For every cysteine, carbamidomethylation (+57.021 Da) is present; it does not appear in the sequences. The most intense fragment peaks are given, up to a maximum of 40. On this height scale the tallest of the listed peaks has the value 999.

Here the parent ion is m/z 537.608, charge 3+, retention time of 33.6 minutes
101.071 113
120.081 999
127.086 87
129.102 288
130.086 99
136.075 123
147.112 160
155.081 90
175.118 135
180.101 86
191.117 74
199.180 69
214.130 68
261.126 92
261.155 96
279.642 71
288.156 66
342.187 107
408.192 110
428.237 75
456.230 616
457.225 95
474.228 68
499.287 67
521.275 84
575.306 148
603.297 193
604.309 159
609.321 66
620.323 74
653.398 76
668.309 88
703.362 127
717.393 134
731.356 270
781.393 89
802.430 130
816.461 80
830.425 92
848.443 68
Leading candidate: RGQNFQVLM(ox)IM(ox)NK
Confidence in the match: 99%
Mods: oxidation on M9 and oxidation on M11
Molecular formula: C68H115N21O20S2
Calculated mass: 1609.8069 Da
Share of listed intensity explained: 77%
Species: Homo sapiens
Order not fixed by the main ion series: R1-G2
Assignments:
101.071 → Imm-Q
120.081 → Imm-F
129.102 → y1-H2O
130.086 → y1-NH3
147.112 → y1
214.130 → b2
261.126 → internal-LM(ox)
261.155 → y2
342.187 → b3
408.192 → y3
428.237 → a4
456.230 → b4
521.275 → y4
575.306 → a5
603.297 → b5
604.309 → y5-CH4SO
668.309 → y5
703.362 → a6
717.393 → y6-CH4SO
731.356 → b6
781.393 → y6
802.430 → a7
816.461 → y7-CH4SO
830.425 → b7

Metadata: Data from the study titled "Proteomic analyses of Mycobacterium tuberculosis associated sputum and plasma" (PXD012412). Species in the dataset: Mycobacterium tuberculosis and Homo sapiens. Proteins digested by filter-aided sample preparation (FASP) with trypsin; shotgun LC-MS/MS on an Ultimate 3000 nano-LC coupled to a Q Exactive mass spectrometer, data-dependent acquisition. The proteins had been digested by trypsin. MS2 spectra: HCD, acquired on Q Exactive.